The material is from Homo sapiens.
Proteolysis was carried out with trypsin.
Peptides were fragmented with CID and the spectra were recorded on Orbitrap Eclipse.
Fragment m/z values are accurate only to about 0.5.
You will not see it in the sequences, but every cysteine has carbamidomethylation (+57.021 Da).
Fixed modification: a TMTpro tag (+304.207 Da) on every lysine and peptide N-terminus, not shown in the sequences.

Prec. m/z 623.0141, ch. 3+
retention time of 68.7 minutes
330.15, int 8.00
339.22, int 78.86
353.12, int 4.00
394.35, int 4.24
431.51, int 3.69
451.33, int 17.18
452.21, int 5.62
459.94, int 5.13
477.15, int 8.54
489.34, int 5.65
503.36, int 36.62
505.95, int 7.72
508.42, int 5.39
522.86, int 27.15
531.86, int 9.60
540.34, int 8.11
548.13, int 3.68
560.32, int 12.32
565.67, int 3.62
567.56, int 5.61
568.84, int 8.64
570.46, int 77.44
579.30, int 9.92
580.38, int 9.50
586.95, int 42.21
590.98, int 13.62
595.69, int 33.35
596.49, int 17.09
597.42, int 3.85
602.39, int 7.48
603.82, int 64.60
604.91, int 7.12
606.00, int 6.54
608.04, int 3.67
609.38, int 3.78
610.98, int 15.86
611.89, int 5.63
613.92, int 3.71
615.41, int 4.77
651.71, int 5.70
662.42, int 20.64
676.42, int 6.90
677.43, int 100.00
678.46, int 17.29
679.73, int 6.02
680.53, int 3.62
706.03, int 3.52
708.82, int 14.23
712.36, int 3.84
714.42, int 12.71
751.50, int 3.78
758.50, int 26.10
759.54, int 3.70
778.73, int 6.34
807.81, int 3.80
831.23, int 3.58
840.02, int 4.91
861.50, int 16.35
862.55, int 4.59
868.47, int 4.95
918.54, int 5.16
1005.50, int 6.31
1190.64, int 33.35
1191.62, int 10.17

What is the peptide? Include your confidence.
{"VYFFGSGQPEK": "very strong, 99%"}

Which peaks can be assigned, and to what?
451.33  y1
580.38  y2
677.43  y3
339.22  y3²⁺
714.42  b3
861.50  b4
918.54  b5
459.94  b5²⁺
1005.50  b6
503.36  b6²⁺
531.86  b7²⁺
1190.64  b8
595.69  b8²⁺
708.82  b10²⁺
522.86  b7-H2O²⁺
586.95  b8-H2O²⁺
452.21  y1+i
678.46  y3+i
1191.62  b8+i

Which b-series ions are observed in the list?
b3, b4, b5, b6, b7, b8 and b10.

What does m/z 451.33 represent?
The signal at m/z 451.33 is annotated y1: the last residue (K), charge 1+.

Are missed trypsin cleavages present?
Zero.